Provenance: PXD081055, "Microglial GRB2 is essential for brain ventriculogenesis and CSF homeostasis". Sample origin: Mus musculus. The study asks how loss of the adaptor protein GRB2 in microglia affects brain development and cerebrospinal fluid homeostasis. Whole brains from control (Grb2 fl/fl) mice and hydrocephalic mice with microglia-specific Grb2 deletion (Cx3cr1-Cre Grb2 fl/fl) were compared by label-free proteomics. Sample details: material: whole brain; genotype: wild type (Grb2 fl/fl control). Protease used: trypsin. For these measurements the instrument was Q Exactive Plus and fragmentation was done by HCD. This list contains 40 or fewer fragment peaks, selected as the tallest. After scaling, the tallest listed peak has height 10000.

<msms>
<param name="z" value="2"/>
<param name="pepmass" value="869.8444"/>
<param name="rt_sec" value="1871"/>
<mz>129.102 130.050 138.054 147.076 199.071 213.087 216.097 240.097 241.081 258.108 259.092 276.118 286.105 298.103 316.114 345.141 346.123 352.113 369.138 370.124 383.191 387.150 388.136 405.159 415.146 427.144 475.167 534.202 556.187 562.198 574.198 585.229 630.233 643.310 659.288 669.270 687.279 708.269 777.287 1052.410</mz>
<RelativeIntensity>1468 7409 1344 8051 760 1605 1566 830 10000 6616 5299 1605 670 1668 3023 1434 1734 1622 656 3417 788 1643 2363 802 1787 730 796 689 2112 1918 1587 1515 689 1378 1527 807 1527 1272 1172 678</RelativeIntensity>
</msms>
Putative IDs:
* EEEEGISQESSEEEQ (prob. 0.98)
Mods: none
Molecular formula: C67H103N17O37
Theoretical neutral mass: 1737.6701 Da
Mass error: +2.4 ppm
Intensity explained: 78%
Cleavages seen: 9 of 14
Observed mass: 1737.674 Da
Order not shown by the fragments: E4-G5, S7-E9
Fragment matches:
ion	m/z
y1-NH3	130.050
y1	147.076
internal SQ	216.097
b2-H2O	241.081
y2-H2O	258.108
b2	259.092
y2	276.118
internal EEG-H2O	298.103
internal EEG	316.114
internal SQE	345.141
internal SEE	346.123
b3-H2O	370.124
y3-H2O	387.150
b3	388.136
y3	405.159
internal SEEE	475.167
y4	534.202
b5-H2O	556.187
b5	574.198
a6	659.288
b6-H2O	669.270
b6	687.279
y6	708.269
y9	1052.410